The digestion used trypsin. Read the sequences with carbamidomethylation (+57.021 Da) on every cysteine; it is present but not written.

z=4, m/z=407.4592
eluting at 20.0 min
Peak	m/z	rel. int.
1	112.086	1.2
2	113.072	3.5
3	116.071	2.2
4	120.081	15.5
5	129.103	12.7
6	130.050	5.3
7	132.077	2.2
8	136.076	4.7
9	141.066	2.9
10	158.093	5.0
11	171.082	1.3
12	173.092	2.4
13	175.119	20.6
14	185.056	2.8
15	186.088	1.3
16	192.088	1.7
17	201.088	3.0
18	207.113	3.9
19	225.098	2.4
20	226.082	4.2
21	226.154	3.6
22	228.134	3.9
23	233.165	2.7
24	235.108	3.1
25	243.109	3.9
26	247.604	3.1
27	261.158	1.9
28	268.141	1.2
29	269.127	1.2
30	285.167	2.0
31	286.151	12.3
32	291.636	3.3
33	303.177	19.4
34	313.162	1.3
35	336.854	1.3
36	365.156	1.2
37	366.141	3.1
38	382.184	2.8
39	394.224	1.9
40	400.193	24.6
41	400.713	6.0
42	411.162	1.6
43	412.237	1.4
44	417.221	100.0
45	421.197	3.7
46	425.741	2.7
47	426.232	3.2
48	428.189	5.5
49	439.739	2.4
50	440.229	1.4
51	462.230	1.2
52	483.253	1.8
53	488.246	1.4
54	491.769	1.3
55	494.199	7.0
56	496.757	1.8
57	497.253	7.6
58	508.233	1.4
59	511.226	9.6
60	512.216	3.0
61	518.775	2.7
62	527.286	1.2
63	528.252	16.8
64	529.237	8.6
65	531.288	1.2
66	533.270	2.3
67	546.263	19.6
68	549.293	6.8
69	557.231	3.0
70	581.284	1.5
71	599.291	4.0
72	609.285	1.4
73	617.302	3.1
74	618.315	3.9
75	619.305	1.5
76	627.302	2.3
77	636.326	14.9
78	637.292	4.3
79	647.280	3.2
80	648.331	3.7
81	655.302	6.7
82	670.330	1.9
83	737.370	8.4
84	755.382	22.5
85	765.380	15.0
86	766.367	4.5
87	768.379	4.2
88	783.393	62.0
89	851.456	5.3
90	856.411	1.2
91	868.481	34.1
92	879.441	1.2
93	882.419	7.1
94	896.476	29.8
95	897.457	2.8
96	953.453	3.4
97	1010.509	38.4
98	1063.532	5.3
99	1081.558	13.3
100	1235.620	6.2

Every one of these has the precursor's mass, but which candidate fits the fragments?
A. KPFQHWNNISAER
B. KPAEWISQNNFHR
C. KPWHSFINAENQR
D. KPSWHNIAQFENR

Option C.

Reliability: very strong, 99%
Interpreted peaks: 175.119 = y1; 303.177 = y2; 417.221 = y3; 546.263 = y4; 617.302 = y5; 226.154 = b2; 412.237 = b3; 549.293 = b4; 636.326 = b5; 783.393 = b6; 896.476 = b7; 1081.558 = b9; 158.093 = y1-NH3; 285.167 = y2-H2O; 286.151 = y2-NH3; 400.193 = y3-NH3; 528.252 = y4-H2O; 529.237 = y4-NH3; 599.291 = y5-H2O; 394.224 = b3-H2O; 531.288 = b4-H2O; 618.315 = b5-H2O; 765.380 = b6-H2O; 766.367 = b6-NH3; 439.739 = b7-H2O++; 440.229 = b7-NH3++; 496.757 = b8-H2O++; 497.253 = b8-NH3++; 868.481 = a7; 173.092 = internal AE-CO; 186.088 = internal NA; 201.088 = internal AE; 207.113 = internal SF-CO; 225.098 = internal HS; 228.134 = internal IN; 233.165 = internal FI-CO; 235.108 = internal SF; 243.109 = internal NQ; 261.158 = internal FI; 421.197 = internal PWH; 508.233 = internal PWHS; 655.302 = internal PWHSF; 768.379 = internal PWHSFI; 112.086 = immonium R-NH3; 120.081 = immonium F